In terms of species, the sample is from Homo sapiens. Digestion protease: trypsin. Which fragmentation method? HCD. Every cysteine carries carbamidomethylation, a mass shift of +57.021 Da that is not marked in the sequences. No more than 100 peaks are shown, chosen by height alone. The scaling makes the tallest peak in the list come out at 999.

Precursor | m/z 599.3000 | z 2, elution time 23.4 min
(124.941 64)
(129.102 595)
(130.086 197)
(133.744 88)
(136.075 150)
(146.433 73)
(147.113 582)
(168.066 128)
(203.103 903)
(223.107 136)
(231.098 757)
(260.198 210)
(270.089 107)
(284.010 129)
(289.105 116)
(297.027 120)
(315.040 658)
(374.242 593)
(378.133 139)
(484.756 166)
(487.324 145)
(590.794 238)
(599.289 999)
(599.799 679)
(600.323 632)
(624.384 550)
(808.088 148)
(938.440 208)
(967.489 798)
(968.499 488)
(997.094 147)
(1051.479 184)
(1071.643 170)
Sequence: TENNDHINLK
Est. probability: 0.85
Modified residues: none; Backbone bonds with an ion: 6 of 9; Precursor neutral mass: 1196.585 Da
Marked peaks:
mz,ion
129.10,y1-H2O
130.09,y1-NH3
147.11,y1
203.10,a2
231.10,b2
260.20,y2
374.24,y3
487.32,y4
590.79,precursor-NH3 2+
624.38,y5
967.49,y8
968.50,y8 isotope
1051.48,b9